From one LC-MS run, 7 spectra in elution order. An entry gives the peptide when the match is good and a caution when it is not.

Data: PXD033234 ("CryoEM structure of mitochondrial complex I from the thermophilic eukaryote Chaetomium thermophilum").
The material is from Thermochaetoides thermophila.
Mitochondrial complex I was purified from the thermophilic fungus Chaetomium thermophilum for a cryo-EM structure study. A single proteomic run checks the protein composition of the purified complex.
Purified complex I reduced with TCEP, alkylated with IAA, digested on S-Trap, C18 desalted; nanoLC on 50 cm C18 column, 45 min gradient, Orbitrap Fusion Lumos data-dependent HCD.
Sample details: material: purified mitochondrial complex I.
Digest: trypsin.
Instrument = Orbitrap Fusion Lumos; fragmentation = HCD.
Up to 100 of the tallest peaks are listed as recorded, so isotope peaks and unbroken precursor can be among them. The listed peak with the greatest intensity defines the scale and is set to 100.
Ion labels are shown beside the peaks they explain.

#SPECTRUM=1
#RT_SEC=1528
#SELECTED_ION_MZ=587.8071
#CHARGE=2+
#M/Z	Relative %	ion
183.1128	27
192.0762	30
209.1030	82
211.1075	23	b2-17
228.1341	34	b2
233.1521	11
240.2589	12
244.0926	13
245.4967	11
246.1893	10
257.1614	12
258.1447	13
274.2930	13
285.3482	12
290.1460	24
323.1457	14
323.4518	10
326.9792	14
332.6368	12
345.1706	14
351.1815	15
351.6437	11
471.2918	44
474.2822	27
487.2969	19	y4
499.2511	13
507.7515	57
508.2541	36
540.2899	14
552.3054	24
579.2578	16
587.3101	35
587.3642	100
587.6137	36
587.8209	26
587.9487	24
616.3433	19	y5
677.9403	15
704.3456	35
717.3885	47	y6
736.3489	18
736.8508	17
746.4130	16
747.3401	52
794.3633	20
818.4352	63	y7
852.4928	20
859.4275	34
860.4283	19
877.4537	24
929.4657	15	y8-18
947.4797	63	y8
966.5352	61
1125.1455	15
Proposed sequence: LNETTEAIQR [0.99]
Mass error: +0.6 ppm; From protein: Dynamin-like GTPase MGM1, mitochondrial (MGM1, G0SGC7); Taxon: Chaetomium thermophilum; Observed mass: 1173.600 Da

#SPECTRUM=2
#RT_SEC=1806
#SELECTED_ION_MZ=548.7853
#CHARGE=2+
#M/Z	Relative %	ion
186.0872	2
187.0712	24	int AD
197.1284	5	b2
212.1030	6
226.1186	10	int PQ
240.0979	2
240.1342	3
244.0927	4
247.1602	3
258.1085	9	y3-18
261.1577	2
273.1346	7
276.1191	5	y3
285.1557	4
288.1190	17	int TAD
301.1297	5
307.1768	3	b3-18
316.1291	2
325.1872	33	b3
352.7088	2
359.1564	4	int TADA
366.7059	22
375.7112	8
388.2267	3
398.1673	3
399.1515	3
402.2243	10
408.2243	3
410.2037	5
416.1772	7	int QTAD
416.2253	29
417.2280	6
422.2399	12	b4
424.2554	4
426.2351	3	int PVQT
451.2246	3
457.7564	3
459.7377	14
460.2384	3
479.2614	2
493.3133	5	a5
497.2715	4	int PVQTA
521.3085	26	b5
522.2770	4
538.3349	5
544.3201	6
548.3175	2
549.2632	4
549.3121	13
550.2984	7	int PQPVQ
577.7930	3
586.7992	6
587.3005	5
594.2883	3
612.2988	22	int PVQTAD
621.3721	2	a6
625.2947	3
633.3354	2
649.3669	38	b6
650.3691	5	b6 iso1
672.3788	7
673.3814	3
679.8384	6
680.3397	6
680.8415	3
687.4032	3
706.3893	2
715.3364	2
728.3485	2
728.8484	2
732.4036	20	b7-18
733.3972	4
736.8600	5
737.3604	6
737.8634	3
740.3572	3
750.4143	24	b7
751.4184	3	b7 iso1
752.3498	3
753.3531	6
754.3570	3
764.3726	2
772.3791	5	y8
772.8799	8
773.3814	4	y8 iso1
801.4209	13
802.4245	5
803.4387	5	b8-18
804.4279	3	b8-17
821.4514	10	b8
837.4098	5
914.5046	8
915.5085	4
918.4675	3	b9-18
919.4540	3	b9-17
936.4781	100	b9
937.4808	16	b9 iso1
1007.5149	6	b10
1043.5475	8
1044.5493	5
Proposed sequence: VPQPVQTADAA [0.80]; alternatively PVQPVQTADAA [0.20]
Observed mass: 1095.556 Da

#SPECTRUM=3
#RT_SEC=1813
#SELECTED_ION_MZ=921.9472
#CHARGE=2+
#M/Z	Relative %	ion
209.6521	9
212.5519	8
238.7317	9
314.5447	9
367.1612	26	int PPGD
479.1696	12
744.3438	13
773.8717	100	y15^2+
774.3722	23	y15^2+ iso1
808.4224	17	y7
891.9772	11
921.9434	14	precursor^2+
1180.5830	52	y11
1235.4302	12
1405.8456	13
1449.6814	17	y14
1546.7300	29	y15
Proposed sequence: APQPPGDPSSTPNSLYSK [0.60]
Observed mass: 1841.880 Da

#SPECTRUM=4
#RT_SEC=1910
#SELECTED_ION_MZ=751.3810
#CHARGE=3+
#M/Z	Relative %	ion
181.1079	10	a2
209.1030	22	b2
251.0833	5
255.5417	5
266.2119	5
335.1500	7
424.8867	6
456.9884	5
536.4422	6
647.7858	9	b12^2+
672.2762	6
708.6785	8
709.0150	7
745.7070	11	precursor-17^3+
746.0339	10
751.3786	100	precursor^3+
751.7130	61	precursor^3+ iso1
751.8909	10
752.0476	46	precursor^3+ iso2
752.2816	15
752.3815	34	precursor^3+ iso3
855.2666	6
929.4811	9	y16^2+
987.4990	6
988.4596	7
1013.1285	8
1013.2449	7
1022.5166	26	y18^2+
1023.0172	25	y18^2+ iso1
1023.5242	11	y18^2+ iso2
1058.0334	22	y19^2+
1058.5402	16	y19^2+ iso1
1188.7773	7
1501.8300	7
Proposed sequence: HAADEEARAEVDVLNSRLEK [0.60]
Observed mass: 2251.121 Da

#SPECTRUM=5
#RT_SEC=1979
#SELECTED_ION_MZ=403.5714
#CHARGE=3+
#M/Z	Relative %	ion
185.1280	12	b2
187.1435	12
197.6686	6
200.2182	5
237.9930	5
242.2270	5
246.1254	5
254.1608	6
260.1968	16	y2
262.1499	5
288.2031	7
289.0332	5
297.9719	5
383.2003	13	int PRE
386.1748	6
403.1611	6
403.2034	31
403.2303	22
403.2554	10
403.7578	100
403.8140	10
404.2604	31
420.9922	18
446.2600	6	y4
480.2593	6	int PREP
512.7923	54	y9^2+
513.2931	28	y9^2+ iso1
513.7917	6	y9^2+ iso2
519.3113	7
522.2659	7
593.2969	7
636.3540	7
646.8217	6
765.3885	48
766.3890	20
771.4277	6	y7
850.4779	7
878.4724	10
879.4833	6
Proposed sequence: AIPREPVGEIK [0.90]
Mass error: -0.1 ppm; From protein: NADH-ubiquinone oxidoreductase 30.4 kDa subunit-like protein (CTHT_0043400, G0S8U1); Taxon: Chaetomium thermophilum; Observed mass: 1207.692 Da

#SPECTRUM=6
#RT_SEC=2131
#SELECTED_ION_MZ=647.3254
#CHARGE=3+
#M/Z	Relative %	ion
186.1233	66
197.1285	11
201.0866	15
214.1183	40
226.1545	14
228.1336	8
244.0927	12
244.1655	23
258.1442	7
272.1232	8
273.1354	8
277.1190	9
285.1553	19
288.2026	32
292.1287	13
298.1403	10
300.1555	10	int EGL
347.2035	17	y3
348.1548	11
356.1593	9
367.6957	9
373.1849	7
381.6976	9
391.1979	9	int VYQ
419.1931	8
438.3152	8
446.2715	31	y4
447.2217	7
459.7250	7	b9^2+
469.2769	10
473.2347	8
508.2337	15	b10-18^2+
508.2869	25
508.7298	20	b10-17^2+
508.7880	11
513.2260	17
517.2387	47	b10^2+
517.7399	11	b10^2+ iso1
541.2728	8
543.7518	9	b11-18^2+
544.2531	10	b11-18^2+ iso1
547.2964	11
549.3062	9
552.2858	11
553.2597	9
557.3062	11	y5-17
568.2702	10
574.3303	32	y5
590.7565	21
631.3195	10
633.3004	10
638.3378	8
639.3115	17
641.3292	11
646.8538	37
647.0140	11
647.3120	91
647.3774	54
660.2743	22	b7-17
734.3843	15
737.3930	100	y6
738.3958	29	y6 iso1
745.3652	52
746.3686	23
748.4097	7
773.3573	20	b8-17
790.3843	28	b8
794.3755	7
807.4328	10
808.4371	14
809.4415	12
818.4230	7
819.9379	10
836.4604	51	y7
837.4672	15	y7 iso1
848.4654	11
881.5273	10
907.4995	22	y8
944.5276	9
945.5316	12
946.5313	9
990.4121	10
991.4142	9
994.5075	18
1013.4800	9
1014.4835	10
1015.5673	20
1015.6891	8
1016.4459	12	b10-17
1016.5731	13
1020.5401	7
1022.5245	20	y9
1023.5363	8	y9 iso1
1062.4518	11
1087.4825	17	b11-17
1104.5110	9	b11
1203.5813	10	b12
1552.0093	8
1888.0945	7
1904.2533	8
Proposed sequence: QGPHAEGLQDAVYQVATR [0.90]
Mass error: -0.2 ppm; From protein: Uncharacterized protein (CTHT_0071690, G0SFQ1); Taxon: Chaetomium thermophilum; Observed mass: 1938.954 Da

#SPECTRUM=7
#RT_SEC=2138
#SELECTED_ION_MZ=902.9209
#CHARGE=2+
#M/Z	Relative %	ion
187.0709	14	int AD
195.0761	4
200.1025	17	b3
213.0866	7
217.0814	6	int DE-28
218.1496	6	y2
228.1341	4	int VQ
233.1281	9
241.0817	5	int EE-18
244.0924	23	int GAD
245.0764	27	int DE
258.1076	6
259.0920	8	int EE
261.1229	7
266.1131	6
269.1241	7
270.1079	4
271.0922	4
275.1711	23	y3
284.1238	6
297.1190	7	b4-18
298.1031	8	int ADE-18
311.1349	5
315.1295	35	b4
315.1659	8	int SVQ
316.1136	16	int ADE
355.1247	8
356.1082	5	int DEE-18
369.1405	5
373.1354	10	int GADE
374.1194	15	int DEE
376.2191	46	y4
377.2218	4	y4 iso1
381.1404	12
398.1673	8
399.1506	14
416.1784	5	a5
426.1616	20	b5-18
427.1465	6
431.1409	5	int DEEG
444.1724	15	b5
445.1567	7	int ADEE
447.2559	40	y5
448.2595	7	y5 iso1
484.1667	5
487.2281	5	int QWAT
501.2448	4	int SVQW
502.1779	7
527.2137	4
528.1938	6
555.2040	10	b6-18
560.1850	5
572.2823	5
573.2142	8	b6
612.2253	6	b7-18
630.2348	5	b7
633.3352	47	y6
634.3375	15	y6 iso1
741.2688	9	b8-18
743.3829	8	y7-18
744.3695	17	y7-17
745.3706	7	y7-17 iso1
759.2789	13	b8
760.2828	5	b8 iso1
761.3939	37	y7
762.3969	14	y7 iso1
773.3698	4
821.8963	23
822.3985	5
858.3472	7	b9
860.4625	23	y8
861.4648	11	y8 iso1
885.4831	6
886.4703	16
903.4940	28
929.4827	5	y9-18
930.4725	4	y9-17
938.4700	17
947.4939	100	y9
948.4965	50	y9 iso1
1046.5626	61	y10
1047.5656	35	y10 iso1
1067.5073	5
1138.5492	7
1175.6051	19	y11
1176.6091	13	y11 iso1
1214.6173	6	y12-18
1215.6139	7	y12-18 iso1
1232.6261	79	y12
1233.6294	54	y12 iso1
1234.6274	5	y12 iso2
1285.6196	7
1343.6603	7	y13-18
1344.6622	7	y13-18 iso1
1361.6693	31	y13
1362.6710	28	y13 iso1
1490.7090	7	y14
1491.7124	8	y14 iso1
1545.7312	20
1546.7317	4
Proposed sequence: AGADEEGEVSVQWATGAK [0.99]
Mass error: -0.2 ppm; From protein: DUF1772 domain-containing protein (CTHT_0056090, G0SC64); Taxon: Chaetomium thermophilum; Observed mass: 1803.827 Da